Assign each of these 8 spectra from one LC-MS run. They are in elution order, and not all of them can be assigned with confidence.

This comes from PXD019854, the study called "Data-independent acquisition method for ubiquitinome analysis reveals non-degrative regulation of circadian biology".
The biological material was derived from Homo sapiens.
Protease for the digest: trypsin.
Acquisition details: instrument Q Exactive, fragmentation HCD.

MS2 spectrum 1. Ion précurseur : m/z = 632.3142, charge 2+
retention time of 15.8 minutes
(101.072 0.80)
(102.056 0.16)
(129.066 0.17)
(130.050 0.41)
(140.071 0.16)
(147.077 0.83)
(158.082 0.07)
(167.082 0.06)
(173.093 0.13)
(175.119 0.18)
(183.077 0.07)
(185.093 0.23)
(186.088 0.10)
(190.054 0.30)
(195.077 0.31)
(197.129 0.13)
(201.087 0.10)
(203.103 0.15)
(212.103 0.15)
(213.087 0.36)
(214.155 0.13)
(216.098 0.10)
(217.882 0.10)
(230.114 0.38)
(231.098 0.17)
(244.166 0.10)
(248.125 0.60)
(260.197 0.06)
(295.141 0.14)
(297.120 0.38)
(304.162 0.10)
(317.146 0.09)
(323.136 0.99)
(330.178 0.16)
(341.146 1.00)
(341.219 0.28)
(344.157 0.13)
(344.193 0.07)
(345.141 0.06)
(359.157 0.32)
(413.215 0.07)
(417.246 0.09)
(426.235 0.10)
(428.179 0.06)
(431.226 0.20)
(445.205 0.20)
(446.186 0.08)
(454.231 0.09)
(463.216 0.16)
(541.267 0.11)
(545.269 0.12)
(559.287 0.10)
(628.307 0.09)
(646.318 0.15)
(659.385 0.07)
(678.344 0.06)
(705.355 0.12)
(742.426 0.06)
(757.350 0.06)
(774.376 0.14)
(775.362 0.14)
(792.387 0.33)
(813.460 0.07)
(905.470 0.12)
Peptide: EAANAM[+15.9949]K[+114.0429]LER via the M+1 peak
Est. probability: 60%
Annotated peaks: a1 = 102.056, a2 = 173.093, y1 = 175.119, b2-H2O = 183.077, b2 = 201.087, y2 = 304.162, y3 = 417.246, y4 = 659.385, y5-CH4SO = 742.426, y6-CH4SO = 813.460

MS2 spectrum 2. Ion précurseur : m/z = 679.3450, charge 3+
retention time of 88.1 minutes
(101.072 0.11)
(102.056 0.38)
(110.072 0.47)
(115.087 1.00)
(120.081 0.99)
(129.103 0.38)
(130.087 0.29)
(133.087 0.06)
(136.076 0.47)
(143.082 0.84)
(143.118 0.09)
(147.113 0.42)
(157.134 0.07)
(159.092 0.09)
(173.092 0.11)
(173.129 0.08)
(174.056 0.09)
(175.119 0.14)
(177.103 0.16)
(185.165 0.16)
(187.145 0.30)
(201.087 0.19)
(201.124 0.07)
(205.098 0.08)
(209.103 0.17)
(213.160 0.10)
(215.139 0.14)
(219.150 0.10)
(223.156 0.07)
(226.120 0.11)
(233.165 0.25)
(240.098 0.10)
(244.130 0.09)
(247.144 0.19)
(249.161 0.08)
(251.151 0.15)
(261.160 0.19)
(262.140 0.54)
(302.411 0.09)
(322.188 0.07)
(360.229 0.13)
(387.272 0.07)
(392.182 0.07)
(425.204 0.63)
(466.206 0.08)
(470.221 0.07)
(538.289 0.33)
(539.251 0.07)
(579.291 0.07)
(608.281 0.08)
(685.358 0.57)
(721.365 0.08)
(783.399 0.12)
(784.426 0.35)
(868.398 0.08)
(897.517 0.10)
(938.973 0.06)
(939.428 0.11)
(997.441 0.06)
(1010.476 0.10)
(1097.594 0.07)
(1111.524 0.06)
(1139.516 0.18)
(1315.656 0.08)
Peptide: AAEQAHLW[+31.9898]AELVFLYDK
Est. probability: 90%
Calculated monoisotopic mass: 2035.0051 Da | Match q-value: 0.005
Annotated peaks: imm Q = 101.072, imm E = 102.056, imm H = 110.072, a2 = 115.087, imm F = 120.081, y1-H2O = 129.103, y1-NH3 = 130.087, imm Y = 136.076, b2 = 143.082, y1 = 147.113, imm W = 159.092, AE-CO internal = 173.092, LV-CO internal = 185.165, AE internal = 201.087, AH internal = 209.103, LV internal = 213.160, VF-CO internal = 219.150, HL-CO internal = 223.156, FL-CO internal = 233.165, a3 = 244.130, VF internal = 247.144, HL internal = 251.151, FL internal = 261.160, y2 = 262.140, AHL internal = 322.188, LVF internal = 360.229, LYD internal = 392.182, y3 = 425.204, EQAH internal = 466.206, b8++ = 470.221, y4 = 538.289, FLYD internal = 539.251, b6 = 608.281, y5 = 685.358, b7 = 721.365, y12++ = 783.399, y6 = 784.426, y7 = 897.517, b8 = 939.428, b9 = 1010.476, y9 = 1097.594, a10 = 1111.524, b10 = 1139.516, y10 = 1315.656

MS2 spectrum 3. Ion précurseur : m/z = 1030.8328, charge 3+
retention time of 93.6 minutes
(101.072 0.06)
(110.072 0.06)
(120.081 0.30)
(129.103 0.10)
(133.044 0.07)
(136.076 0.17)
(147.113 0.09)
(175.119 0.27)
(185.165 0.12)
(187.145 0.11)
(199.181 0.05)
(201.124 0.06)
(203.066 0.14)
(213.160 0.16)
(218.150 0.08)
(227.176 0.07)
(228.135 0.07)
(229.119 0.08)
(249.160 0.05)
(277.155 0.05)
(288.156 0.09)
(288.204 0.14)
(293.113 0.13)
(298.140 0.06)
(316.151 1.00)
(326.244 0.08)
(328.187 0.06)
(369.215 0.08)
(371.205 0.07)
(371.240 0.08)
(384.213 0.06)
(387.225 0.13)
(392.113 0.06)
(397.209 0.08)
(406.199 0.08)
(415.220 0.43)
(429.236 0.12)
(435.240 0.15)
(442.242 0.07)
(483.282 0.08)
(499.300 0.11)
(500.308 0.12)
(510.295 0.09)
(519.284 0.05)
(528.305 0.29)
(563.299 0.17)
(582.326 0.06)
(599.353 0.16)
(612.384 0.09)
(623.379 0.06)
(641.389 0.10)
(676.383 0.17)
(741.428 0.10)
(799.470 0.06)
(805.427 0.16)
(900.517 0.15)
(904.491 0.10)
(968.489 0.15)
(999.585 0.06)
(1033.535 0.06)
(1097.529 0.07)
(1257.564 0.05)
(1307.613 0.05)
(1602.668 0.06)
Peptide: SDLVLLYELK[+114.0429]QAC[+57.0215]ANC[+57.0215]EYELQM[+15.9949]LR via the M+1 peak
Est. probability: 98%
Calculated monoisotopic mass: 3088.4668 Da | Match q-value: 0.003
Annotated peaks: imm Q = 101.072, imm C(cam) = 133.044, imm Y = 136.076, y1 = 175.119, LV-CO internal = 185.165, LL-CO internal = 199.181, DL-CO internal = 201.124, b2 = 203.066, LV internal = 213.160, LL internal = 227.176, DL internal = 229.119, LY-CO internal = 249.160, LY internal = 277.155, a3 = 288.156, y2 = 288.204, YE internal = 293.113, b3-H2O = 298.140, b3 = 316.151, LVL internal = 326.244, DLV internal = 328.187, K[+114.0429]Q internal = 371.205, y3-CH4SO = 371.240, a4 = 387.225, b4-H2O = 397.209, LYE internal = 406.199, b4 = 415.220, y3 = 435.240, K[+114.0429]QA internal = 442.242, y4-CH4SO = 499.300, a5 = 500.308, b5-H2O = 510.295, LLYE internal = 519.284, b5 = 528.305, y4 = 563.299, y5-CH4SO = 612.384, b6-H2O = 623.379, b6 = 641.389, y5 = 676.383, y6-CH4SO = 741.428, y6 = 805.427, y7-CH4SO = 904.491, y7 = 968.489, y8-CH4SO = 1033.535, y8 = 1097.529, y9 = 1257.564, y10-CH4SO = 1307.613, y12 = 1602.668

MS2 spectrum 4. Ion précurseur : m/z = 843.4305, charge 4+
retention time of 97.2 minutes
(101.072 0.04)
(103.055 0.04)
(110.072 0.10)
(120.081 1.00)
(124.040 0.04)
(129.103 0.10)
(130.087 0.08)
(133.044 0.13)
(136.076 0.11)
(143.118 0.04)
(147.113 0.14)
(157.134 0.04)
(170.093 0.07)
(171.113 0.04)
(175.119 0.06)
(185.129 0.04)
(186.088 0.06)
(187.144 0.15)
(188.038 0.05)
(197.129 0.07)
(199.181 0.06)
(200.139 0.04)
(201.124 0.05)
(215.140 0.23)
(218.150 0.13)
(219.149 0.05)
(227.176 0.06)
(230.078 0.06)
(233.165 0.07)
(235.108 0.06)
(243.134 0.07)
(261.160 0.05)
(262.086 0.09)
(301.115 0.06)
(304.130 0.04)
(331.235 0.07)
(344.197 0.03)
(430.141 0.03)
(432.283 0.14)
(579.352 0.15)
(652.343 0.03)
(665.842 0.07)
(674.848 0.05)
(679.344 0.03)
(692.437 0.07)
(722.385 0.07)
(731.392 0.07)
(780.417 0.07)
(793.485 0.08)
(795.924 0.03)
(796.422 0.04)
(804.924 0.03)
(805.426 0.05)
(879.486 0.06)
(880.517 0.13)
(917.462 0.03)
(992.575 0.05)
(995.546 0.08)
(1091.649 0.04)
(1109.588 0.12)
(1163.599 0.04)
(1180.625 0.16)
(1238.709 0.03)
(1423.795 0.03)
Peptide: ELADLHGK[+114.0429]DAALLFSSC[+57.0215]FVANDSTLFTLAK via the M+2 peak
Est. probability: 99%
Calculated monoisotopic mass: 3367.6758 Da
Annotated peaks: imm H = 110.072, imm F = 120.081, y1-H2O = 129.103, y1-NH3 = 130.087, imm C(cam) = 133.044, VA-CO internal = 143.118, y1 = 147.113, LA-CO internal = 157.134, VA internal = 171.113, LA internal = 185.129, AN internal = 186.088, LL-CO internal = 199.181, y2-H2O = 200.139, y2-NH3 = 201.124, a2 = 215.140, y2 = 218.150, LL internal = 227.176, ND internal = 230.078, LF-CO internal = 233.165, FS internal = 235.108, b2 = 243.134, LF internal = 261.160, AND internal = 301.115, y3 = 331.235, y4 = 432.283, y5 = 579.352, b12-H2O++ = 665.842, b12++ = 674.848, b6 = 679.344, y6 = 692.437, b13-H2O++ = 722.385, b13++ = 731.392, y7 = 793.485, b14-H2O++ = 795.924, b14-H2O++ M+1 = 796.422, b14++ = 804.924, b14++ M+1 = 805.426, y8 = 880.517, y9 = 995.546, y10 = 1109.588, y11-NH3 = 1163.599, y11 = 1180.625

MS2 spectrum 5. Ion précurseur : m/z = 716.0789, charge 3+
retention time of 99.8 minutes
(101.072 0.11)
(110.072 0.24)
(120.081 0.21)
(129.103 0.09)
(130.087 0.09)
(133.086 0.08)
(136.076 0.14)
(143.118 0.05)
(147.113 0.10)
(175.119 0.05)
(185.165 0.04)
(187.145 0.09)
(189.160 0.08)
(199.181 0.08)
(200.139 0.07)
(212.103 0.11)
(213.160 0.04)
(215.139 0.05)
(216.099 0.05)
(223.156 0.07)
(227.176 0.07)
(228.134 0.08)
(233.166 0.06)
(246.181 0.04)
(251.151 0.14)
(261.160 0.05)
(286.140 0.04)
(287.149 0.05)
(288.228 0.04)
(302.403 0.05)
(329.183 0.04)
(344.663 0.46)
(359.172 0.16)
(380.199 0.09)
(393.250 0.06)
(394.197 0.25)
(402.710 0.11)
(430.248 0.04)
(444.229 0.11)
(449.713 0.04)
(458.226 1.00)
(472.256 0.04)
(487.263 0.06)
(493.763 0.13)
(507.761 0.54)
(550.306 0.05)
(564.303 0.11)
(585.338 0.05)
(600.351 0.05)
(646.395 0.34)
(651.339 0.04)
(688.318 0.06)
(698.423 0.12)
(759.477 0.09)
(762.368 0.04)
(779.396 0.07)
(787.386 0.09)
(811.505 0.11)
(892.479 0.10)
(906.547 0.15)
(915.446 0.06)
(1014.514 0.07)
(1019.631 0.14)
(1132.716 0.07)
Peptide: K[+114.0429]QTLILLTN[+0.9840]LLQEEFVK via the M+1 peak
Est. probability: 90%
Calculated monoisotopic mass: 2144.2093 Da
Annotated peaks: imm Q = 101.072, imm F = 120.081, y1-H2O = 129.103, y1-NH3 = 130.087, y1 = 147.113, y2 = 246.181, y3 = 393.250, b3 = 472.256, b4 = 585.338, y5 = 651.339, b5 = 698.423, y6-NH3 = 762.368, y6 = 779.396, b6 = 811.505, y7 = 892.479

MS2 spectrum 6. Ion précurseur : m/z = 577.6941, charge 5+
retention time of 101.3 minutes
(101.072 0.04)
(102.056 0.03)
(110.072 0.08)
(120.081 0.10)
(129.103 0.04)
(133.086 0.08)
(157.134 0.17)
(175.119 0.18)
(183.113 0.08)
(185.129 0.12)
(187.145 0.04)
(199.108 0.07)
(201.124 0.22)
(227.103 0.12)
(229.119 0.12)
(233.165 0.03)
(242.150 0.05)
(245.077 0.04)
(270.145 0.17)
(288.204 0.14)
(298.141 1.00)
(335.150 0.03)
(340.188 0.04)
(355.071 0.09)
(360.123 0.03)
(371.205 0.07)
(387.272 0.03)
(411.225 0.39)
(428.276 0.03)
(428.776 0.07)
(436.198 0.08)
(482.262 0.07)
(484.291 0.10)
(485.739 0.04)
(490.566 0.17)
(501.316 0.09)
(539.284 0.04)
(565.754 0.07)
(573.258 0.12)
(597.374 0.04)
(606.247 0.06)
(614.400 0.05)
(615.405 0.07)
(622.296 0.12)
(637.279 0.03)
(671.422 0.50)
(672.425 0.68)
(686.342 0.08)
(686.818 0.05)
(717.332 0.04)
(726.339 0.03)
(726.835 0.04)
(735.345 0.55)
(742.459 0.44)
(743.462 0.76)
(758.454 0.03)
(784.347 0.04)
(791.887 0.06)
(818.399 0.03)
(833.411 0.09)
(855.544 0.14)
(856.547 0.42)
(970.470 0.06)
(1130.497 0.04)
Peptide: LDETM[+15.9949]LVK[+114.0429]QLLPEIC[+57.0215]HFLHTC[+57.0215]R via the M+1 peak
Est. probability: 99%
Calculated monoisotopic mass: 2882.4241 Da | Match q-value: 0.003
Annotated peaks: imm Q = 101.072, imm E = 102.056, imm H = 110.072, imm F = 120.081, y1 = 175.119, a2 = 201.124, b2 = 229.119, y2 = 335.150, LPE internal = 340.188, y3 = 436.198, K[+114.0429]QL internal = 484.291, y7++ = 485.739, y11+++ = 490.566, y8++ = 565.754, y4 = 573.258, K[+114.0429]QLL internal = 597.374, b5 = 606.247, y9++ = 622.296, PEIC[+57.0215]H internal = 637.279, y5 = 686.342, y10++ = 686.818, y11-H2O++ = 726.339, y11-NH3++ = 726.835, y11++ = 735.345, PEIC[+57.0215]HF internal = 784.347, y12++ = 791.887, b7 = 818.399, y6 = 833.411, y7 = 970.470, y8 = 1130.497

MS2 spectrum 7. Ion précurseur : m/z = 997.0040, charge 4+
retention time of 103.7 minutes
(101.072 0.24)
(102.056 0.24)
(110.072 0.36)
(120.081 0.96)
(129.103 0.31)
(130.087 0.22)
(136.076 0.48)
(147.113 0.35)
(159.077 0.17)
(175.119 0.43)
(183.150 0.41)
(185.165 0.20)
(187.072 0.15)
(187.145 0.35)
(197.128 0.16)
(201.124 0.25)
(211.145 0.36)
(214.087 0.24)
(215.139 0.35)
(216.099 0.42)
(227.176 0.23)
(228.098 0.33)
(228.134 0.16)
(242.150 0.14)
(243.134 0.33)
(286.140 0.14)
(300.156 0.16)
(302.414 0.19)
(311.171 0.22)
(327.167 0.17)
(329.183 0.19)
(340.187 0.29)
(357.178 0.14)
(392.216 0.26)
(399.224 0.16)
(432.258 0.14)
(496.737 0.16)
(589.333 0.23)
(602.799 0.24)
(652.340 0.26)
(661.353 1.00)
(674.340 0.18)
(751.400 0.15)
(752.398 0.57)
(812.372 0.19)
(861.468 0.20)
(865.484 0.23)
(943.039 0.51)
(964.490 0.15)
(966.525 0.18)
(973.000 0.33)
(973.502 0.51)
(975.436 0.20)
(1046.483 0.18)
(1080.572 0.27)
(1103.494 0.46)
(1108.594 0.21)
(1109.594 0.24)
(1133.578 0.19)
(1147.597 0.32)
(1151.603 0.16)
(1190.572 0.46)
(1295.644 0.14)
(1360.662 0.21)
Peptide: NEPC[+57.0215]HIIQILEIM[+15.9949]SAVRDEDPLELANTLYNNTIK via the M+2 peak
Est. probability: 90%
Calculated monoisotopic mass: 3981.9816 Da | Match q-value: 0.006
Annotated peaks: imm Q = 101.072, imm E = 102.056, imm H = 110.072, y1-H2O = 129.103, y1-NH3 = 130.087, imm Y = 136.076, y1 = 147.113, a2 = 216.099, NTL-H2O internal = 311.171, NTL internal = 329.183, PLE internal = 340.187, b8++ = 496.737, y5 = 589.333, b11++ = 674.340, y6 = 752.398, y7 = 865.484, y8 = 966.525, b8-NH3 = 975.436, y9 = 1080.572, y10 = 1151.603, b20++ = 1190.572, b22++ = 1295.644

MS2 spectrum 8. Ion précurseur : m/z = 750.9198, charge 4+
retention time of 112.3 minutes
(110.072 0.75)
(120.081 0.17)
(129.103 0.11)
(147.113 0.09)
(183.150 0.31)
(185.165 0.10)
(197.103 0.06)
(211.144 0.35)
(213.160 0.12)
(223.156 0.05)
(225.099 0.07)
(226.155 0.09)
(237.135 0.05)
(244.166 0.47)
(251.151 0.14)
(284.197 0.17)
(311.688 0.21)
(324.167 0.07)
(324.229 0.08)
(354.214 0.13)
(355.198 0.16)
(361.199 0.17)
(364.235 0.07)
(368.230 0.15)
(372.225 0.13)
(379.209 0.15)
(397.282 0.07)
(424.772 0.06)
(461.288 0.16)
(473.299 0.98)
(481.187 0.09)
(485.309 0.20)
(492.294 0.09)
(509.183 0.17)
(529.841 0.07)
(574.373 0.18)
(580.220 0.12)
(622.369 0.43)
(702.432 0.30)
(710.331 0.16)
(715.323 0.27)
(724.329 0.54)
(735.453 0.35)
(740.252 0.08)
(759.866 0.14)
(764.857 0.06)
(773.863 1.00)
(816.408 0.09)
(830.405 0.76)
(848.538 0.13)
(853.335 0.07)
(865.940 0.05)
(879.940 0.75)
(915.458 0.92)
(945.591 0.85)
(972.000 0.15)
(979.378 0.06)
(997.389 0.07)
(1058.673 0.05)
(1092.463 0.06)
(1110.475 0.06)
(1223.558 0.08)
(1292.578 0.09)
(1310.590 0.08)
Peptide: C[+39.9949]LDHAC[+57.0215]LGSLLSHVIVALLPLIHIQPK
Est. probability: 70%
Annotated peaks: imm H = 110.072, y1-H2O = 129.103, y1 = 147.113, LP-CO internal = 183.150, VI-CO internal = 185.165, SH-CO internal = 197.103, LP internal = 211.144, VI internal = 213.160, IH-CO internal = 223.156, SH internal = 225.099, y2-H2O = 226.155, HV internal = 237.135, y2 = 244.166, IH internal = 251.151, IVA internal = 284.197, y5++ = 311.688, SHV internal = 324.167, LLP internal = 324.229, y3-H2O = 354.214, y3-NH3 = 355.198, LIH internal = 364.235, y6++ = 368.230, y3 = 372.225, HIQ internal = 379.209, IVAL internal = 397.282, y7++ = 424.772, PLIH internal = 461.288, y8++ = 473.299, a4 = 481.187, y4 = 485.309, IHIQ internal = 492.294, b4 = 509.183, y9++ = 529.841, PLIHI internal = 574.373, b5 = 580.220, y5 = 622.369, PLIHIQ internal = 702.432, b13-H2O++ = 715.323, b13++ = 724.329, y6 = 735.453, b6 = 740.252, b14-H2O++ = 764.857, b14++ = 773.863, b15++ = 830.405, y7 = 848.538, b7 = 853.335, b16++ = 879.940, b17++ = 915.458, y8 = 945.591, b18++ = 972.000, b9-H2O = 979.378, b9 = 997.389, y9 = 1058.673, b10-H2O = 1092.463, b10 = 1110.475, b11 = 1223.558, b12-H2O = 1292.578, b12 = 1310.590